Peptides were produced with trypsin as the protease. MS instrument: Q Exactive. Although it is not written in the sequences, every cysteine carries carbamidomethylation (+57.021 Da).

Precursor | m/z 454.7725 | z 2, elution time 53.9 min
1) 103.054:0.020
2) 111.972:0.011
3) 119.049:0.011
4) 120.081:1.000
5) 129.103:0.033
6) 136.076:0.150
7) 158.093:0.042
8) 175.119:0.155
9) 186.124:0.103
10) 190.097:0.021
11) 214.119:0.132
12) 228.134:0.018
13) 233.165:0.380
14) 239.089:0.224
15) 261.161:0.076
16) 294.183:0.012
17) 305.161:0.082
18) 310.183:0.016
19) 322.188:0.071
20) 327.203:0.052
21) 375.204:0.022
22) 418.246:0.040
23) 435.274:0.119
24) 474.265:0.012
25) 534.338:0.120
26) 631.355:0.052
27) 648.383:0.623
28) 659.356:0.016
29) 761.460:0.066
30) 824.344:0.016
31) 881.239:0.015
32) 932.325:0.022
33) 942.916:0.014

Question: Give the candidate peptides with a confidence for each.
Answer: FINVLFR
Reliability: 99%

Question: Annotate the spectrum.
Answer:
immonium F: 120.081
y1-NH3: 158.093
y1: 175.119
int(NV-CO): 186.124
int(NV): 214.119
int(IN): 228.134
a2: 233.165
b2: 261.161
y2-NH3: 305.161
y2: 322.188
int(INV): 327.203
b3: 375.204
y3-NH3: 418.246
y3: 435.274
b4: 474.265
y4: 534.338
y5-NH3: 631.355
y5: 648.383
y6: 761.460

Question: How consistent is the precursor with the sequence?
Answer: m/z calculated: 454.7713. Resulting error: +2.7 ppm.